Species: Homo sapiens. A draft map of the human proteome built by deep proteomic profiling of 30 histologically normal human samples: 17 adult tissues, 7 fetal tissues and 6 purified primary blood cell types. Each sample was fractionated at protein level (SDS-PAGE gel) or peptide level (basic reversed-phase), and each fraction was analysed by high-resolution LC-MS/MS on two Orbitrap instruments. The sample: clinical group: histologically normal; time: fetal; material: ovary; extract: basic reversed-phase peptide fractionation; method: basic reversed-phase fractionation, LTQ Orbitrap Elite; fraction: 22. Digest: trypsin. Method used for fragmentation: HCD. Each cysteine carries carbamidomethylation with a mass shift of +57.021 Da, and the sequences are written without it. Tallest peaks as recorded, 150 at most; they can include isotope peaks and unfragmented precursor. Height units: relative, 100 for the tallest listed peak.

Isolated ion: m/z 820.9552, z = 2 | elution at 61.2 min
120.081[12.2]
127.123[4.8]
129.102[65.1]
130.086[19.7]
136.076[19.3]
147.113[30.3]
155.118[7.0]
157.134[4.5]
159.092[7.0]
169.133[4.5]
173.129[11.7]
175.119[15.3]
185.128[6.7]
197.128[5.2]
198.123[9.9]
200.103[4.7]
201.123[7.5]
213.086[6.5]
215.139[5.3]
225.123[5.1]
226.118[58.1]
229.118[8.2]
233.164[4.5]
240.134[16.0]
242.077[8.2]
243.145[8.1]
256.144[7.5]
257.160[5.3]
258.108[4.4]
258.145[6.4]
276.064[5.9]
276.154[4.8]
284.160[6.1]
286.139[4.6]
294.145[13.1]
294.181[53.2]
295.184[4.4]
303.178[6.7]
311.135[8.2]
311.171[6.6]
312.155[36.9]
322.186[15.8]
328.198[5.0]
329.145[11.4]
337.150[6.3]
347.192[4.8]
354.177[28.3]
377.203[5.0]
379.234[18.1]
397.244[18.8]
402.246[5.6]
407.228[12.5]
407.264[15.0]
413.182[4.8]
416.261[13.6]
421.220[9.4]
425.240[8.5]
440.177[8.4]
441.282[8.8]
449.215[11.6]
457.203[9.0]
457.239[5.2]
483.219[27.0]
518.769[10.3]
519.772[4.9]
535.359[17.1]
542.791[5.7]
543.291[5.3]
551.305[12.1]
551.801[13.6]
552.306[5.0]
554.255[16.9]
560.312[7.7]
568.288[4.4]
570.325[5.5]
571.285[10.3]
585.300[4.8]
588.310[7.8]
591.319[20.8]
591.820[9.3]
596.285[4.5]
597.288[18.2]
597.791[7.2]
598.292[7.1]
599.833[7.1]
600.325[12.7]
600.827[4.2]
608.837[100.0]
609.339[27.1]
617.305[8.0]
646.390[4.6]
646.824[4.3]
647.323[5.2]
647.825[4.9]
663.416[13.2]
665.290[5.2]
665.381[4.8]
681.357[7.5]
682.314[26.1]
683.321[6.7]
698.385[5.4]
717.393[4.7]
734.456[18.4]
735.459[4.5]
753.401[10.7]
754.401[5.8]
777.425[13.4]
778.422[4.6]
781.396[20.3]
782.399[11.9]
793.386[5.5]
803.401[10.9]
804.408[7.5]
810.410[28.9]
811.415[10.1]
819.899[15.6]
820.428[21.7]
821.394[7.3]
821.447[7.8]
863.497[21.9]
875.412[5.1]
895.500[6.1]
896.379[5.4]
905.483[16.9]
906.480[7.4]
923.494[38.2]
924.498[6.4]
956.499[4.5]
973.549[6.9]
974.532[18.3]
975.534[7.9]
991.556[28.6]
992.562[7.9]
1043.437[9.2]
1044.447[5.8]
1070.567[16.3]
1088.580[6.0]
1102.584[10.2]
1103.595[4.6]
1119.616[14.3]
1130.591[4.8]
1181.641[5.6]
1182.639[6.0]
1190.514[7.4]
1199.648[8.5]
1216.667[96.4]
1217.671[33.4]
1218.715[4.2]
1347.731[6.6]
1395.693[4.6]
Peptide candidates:
* (pyro)-QLSLPQQEAQKIFK (confidence 0.99)
Mods: cyclisation to pyroglutamate on the N-terminus; Theoretical neutral mass: 1639.8934 Da; Error: +1.5 ppm; Share of listed intensity explained: 58%; Source protein: AP-2 complex subunit alpha-1 (AP2A1, O95782); Protein's organism: Homo sapiens; Precursor neutral mass: 1639.896 Da; Order taken from the database: Q1-L2
Fragment assignments: 120.08 (immonium F), 129.10 (y1-H2O), 130.09 (y1-NH3), 147.11 (y1), 173.13 (int(LS-CO)), 197.13 (a2), 198.12 (int(PQ-CO)), 200.10 (int(AQ)), 201.12 (int(LS)), 225.12 (b2), 226.12 (int(PQ)), 257.16 (int(QK)), 258.11 (int(QE)), 284.16 (a3), 294.15 (b3-H2O), 294.18 (y2), 295.18 (y2 isotope), 311.14 (int(QEA-H2O)), 312.16 (b3), 328.20 (int(AQK)), 329.15 (int(QEA)), 354.18 (int(PQQ)), 397.24 (a4), 407.23 (b4-H2O), 407.26 (y3), 425.24 (b4), 441.28 (int(AQKI)), 457.20 (int(QQEA)), 457.24 (int(EAQK)), 483.22 (int(PQQE)), 535.36 (y4), 551.31 (y9-H2O^2+), 551.80 (y9-NH3^2+), 552.31 (y9-NH3^2+ isotope), 554.26 (int(PQQEA)), 560.31 (y9^2+), 599.83 (y10-H2O^2+), 600.33 (y10-NH3^2+), 600.83 (y10-NH3^2+ isotope), 608.84 (y10^2+), 609.34 (y10^2+ isotope), 646.39 (y5-NH3), 663.42 (y5), 665.38 (y11^2+), 682.31 (int(PQQEAQ)), 683.32 (int(PQQEAQ) isotope), 734.46 (y6), 735.46 (y6 isotope), 863.50 (y7), 973.55 (y8-H2O), 974.53 (y8-NH3), 975.53 (y8-NH3 isotope), 991.56 (y8), 992.56 (y8 isotope), 1102.58 (y9-NH3), 1103.60 (y9-NH3 isotope), 1119.62 (y9), 1199.65 (y10-NH3), 1216.67 (y10), 1217.67 (y10 isotope), 1347.73 (b12)